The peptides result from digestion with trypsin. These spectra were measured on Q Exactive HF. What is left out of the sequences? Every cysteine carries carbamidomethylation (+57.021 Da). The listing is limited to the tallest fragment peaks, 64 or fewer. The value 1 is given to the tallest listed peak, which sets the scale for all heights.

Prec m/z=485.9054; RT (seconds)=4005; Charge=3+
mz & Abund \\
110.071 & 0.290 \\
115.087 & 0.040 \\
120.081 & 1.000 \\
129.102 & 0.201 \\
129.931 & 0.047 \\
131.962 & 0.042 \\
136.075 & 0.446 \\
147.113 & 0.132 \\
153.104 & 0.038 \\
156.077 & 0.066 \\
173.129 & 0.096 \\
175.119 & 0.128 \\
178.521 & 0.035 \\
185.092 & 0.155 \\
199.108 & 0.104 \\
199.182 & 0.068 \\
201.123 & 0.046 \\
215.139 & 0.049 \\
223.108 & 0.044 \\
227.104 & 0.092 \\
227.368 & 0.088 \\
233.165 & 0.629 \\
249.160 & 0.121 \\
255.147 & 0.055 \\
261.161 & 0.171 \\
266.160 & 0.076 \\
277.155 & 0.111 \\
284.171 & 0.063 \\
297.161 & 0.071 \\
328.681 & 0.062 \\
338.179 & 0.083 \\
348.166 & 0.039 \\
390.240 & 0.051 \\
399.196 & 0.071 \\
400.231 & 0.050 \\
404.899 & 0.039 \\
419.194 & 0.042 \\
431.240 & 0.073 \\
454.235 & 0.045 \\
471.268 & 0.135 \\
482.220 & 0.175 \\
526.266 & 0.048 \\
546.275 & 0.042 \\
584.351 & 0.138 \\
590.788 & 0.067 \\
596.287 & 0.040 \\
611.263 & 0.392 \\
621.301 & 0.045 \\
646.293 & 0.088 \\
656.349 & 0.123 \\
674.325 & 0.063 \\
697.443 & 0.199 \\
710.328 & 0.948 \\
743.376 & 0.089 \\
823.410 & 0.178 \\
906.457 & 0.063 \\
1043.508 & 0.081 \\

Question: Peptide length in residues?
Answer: Length: 12 residues.

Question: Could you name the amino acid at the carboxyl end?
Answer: Residue: lysine (K).

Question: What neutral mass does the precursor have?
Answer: It comes to 1454.694 Da, via (m/z − 1.00728) × 3.

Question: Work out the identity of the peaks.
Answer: 147.113: y1 +K | 284.171: y2 +H | 431.240: y3 +F | 656.349: y5 +PQ | 328.681: y5++ | 743.376: y6 +S | 906.457: y7 +Y | 1043.508: y8 +H | 129.102: y1-H2O | 266.160: y2-H2O | 348.166: b6-H2O++ | 646.293: b11-H2O++ | 185.092: a2 | 110.071: H immonium | 120.081: F immonium | 136.075: Y immonium

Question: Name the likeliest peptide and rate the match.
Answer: DPSIHYSPQFHK
How sure: 99%
Likely co-fragmented peptide: FLVECFR [z=2] - 175.119: y1 | 261.161: b2 | 482.220: y3 | 611.263: y4 | 710.328: y5 | 823.410: y6